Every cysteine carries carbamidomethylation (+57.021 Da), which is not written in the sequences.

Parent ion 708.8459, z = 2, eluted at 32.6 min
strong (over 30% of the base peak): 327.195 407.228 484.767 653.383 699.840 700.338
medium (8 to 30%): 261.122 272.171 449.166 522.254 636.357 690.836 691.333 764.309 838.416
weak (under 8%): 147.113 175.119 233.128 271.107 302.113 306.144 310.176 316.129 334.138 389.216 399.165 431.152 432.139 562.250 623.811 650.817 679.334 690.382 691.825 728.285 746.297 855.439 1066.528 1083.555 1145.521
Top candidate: [Acetyl]-QYDISDPQRPR
How sure: 99%
Calculated mass: 1415.6793 Da
Mass error: -1.5 ppm
Cleavages seen: 7 of 10
Protein: Methanethiol oxidase (SELENBP1, Q13228)
Residues: 334-344
Organism: Homo sapiens
Measured neutral mass: 1415.677 Da
Order taken from the database: S5-D6, P7-R9
Peak annotations:
- 175.119: y1
- 272.171: y2
- 653.383: y5
- 327.195: y5++
- 855.439: y7
- 484.767: y8++
- 1083.555: y9
- 623.811: y10++
- 334.138: b2
- 449.166: b3
- 562.250: b4
- 764.309: b6
- 1145.521: b9
- 636.357: y5-NH3
- 838.416: y7-NH3
- 1066.528: y9-NH3
- 316.129: b2-H2O
- 431.152: b3-H2O
- 432.139: b3-NH3
- 746.297: b6-H2O
- 306.144: a2
- 699.840: prec-H2O++
- 700.338: prec-NH3++

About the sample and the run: The sample material stems from Homo sapiens. Proteolysis was carried out with trypsin. Fragmentation = HCD.